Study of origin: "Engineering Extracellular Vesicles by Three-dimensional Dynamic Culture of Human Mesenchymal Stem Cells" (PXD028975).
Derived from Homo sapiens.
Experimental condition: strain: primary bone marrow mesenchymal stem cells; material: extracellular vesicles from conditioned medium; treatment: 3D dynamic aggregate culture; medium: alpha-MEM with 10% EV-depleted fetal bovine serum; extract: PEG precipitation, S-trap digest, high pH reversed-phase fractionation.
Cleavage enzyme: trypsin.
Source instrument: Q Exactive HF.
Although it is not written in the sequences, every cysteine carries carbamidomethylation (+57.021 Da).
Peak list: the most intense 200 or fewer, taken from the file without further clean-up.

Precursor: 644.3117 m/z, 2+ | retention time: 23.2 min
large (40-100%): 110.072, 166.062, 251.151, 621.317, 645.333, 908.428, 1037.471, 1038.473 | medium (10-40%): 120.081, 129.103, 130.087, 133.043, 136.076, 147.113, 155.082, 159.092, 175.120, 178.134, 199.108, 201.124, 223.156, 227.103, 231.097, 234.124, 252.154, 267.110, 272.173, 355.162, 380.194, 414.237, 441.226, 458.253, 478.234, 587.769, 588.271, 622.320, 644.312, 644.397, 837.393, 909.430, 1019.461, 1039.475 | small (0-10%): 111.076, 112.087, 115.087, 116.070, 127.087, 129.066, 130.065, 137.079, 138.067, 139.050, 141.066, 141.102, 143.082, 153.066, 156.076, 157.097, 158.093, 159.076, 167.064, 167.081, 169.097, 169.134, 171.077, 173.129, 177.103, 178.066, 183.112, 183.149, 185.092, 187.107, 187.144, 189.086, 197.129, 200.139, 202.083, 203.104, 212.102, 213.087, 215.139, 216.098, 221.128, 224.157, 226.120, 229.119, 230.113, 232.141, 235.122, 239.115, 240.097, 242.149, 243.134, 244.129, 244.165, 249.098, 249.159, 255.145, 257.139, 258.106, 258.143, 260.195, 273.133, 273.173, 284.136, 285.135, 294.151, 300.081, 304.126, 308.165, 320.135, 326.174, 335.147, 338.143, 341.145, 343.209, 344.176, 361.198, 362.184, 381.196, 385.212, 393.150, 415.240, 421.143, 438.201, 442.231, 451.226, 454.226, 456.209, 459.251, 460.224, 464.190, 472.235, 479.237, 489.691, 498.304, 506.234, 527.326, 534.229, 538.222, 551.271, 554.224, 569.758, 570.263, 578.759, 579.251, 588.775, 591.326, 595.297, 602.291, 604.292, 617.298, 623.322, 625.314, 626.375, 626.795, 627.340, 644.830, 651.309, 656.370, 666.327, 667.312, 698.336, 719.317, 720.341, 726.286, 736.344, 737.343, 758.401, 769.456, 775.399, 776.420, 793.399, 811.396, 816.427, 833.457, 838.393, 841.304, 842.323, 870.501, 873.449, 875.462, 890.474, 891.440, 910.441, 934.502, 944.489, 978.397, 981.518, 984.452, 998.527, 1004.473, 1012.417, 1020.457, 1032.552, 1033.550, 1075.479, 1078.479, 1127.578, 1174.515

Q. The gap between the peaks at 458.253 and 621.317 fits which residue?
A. The residue matching the gap of 163.064 is tyrosine (Y), residue mass 163.063.

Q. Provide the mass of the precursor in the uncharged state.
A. (m/z − 1.00728) × 2 = 1286.609 Da.

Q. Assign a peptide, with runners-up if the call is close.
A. LHEATDYPWR 0.99

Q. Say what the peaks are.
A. y1 (175.120), y2 (361.198), y3 (458.253), y4 (621.317), y5 (736.344), y6 (837.393), y7 (908.428), y8 (1037.471), y9(2+) (587.769), b2 (251.151), b3 (380.194), b6 (667.312), y1-NH3 (158.093), y2-NH3 (344.176), y3-NH3 (441.226), y4-NH3 (604.292), y5-NH3 (719.317), y8-H2O (1019.461), y9-H2O(2+) (578.759), y9-NH3(2+) (579.251), b3-H2O (362.184), a2 (223.156), parent(2+) (644.312), internal-HE-CO (239.115), internal-HE-H2O (249.098), internal-HE (267.110), Imm-H (110.072), Imm-R-NH3 (112.087), Imm-Y (136.076), Imm-W (159.092), Imm-H isotope (111.076), Imm-Y isotope (137.079), a2 isotope (224.157), b2 isotope (252.154), b3 isotope (381.196), y3-NH3 isotope (442.231), y9(2+) isotope (588.271), y9(2+) 2nd isotope (588.775), y4 isotope (622.320), y4 2nd isotope (623.322), y5 isotope (737.343), y6 isotope (838.393), y7 isotope (909.430), y7 2nd isotope (910.441), y8-H2O isotope (1020.457), y8 isotope (1038.473), y8 2nd isotope (1039.475)

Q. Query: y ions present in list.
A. y1, y2, y3, y4, y5, y6, y7, y8 and y9.

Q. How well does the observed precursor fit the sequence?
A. The deviation from the calculated m/z of 644.3095 is +3.5 ppm.